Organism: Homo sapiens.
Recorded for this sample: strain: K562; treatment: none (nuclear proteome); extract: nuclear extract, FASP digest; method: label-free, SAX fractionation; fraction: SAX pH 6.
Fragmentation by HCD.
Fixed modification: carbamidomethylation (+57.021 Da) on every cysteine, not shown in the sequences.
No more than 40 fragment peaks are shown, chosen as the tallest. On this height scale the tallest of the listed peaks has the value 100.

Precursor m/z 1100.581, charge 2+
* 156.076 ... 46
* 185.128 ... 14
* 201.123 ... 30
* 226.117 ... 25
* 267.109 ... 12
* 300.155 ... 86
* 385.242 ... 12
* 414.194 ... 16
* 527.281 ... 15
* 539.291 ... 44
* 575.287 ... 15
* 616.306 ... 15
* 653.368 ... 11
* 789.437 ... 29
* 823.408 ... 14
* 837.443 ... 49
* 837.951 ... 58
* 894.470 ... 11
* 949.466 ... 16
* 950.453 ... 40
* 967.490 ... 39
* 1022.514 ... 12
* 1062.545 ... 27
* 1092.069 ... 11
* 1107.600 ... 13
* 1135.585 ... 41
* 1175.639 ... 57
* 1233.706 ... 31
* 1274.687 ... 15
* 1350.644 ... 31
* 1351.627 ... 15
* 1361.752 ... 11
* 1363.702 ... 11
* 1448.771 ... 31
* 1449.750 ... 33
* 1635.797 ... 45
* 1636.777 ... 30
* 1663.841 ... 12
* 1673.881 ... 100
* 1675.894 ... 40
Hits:
- ALDINPQSSVLLCHIGVVQH | 99%
Modifications: only the fixed ones
Chemical formula: C96H158N28O29S
Bond coverage: 13 of 19
Protein: Cell division cycle protein 27 homolog (CDC27, P30260)
Protein's organism: Homo sapiens
Measured neutral mass: 2199.147 Da
Order taken from the database: A1-L2, P6-Q7, H14-I15, G16-Q19
Fragment ions:
m/z 156.08: y1
m/z 185.13: b2
m/z 226.12: internal PQ
m/z 267.11: y2-NH3
m/z 300.16: b3
m/z 527.28: b5
m/z 539.29: y5
m/z 789.44: y7
m/z 837.44: y15^2
m/z 837.95: y15^2+i
m/z 894.47: y16^2
m/z 949.47: y8
m/z 1062.55: y9
m/z 1092.07: precursor-NH3^2
m/z 1175.64: y10
m/z 1233.71: b12-H2O
m/z 1274.69: y11
m/z 1361.75: y12
m/z 1448.77: y13
m/z 1673.88: y15